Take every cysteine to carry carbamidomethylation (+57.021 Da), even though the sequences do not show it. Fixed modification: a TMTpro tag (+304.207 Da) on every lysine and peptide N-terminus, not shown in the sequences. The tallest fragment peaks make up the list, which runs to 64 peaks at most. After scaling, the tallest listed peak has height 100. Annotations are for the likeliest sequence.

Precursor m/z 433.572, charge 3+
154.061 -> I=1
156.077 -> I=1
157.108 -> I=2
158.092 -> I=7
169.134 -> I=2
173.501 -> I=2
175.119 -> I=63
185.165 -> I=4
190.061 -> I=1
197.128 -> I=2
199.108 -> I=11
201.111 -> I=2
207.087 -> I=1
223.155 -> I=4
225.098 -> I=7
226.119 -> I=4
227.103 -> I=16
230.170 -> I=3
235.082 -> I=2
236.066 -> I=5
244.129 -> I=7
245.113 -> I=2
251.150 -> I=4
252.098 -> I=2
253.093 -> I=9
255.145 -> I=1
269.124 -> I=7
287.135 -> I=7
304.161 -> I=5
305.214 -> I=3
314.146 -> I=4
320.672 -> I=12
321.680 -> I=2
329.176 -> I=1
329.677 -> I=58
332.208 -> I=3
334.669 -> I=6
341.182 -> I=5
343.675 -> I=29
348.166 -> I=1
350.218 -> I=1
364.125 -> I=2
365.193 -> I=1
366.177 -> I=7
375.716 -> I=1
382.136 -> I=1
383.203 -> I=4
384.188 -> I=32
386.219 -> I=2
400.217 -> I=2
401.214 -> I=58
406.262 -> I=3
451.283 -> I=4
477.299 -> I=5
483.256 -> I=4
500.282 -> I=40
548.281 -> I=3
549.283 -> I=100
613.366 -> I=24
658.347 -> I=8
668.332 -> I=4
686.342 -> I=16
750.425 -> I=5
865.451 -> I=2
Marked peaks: 175.12 (y1 +R) | 304.16 (y2 +E) | 401.21 (y3 +P) | 201.11 (y3^2) | 500.28 (y4 +V) | 613.37 (y5 +L) | 750.43 (y6 +H) | 375.72 (y6^2) | 865.45 (y7 +D) | 549.28 (b2 +ED) | 686.34 (b3 +H) | 343.68 (b3^2) | 400.22 (b4^2 +L) | 157.11 (y1-H2O) | 158.09 (y1-NH3) | 287.14 (y2-NH3) | 383.20 (y3-H2O) | 384.19 (y3-NH3) | 483.26 (y4-NH3) | 668.33 (b3-H2O) | 334.67 (b3-H2O^2) | 406.26 (a1) | 658.35 (a3) | 169.13 (internal VP-CO) | 197.13 (internal VP) | 199.11 (internal PE-CO) | 223.16 (internal HL-CO) | 225.10 (internal DH-CO) | 227.10 (internal PE) | 251.15 (internal HL) | 253.09 (internal DH) | 350.22 (internal HLV) | 366.18 (internal DHL) | 305.21 (intact tag)
Sequences that fit:
#1 EDHLVPER: 0.99
Mods: only the fixed ones
Elemental formula: C50[13C]7H92N14[15N]2O18
Monoisotopic mass: 1297.6951 Da
Backbone bonds with an ion: 7 of 7
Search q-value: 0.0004
Precursor neutral mass: 1297.694 Da
Order taken from the database: none

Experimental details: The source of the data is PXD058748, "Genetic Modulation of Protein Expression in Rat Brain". This one is from Rattus norvegicus. Conditions of this sample: material: whole brain. The digestion used trypsin. Fragmentation by HCD; spectra measured on Orbitrap Fusion.